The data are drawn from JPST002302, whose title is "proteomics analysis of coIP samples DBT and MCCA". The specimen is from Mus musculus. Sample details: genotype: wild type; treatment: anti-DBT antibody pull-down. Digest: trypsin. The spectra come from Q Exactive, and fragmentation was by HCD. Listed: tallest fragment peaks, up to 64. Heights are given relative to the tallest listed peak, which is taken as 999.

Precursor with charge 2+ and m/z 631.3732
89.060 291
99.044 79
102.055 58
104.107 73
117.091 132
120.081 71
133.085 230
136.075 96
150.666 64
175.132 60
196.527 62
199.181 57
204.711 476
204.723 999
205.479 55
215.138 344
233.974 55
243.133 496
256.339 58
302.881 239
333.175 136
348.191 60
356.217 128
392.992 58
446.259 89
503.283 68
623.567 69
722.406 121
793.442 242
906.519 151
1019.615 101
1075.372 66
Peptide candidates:
1) LELLAYLLGEK (confident, 99%)
Modified residues: none
Formula: C60H100N12O17
Monoisotopic mass: 1260.7329 Da
Backbone bonds with an ion: 6 of 10
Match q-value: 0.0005
Source protein: Glutathione S-transferase kappa 1 (Gstk1, Q9DCM2)
Location: 203-213
Species: Mus musculus
Precursor neutral mass: 1260.732 Da
Peaks accounted for: 243.133 is b2; 215.138 is a2; 793.442 is y7; 906.519 is y8; 333.175 is y3; 356.217 is b3; 722.406 is y6; 1019.615 is y9; 136.075 is immonium Y; 446.259 is y4; 348.191 is internal-LAY; 102.055 is immonium E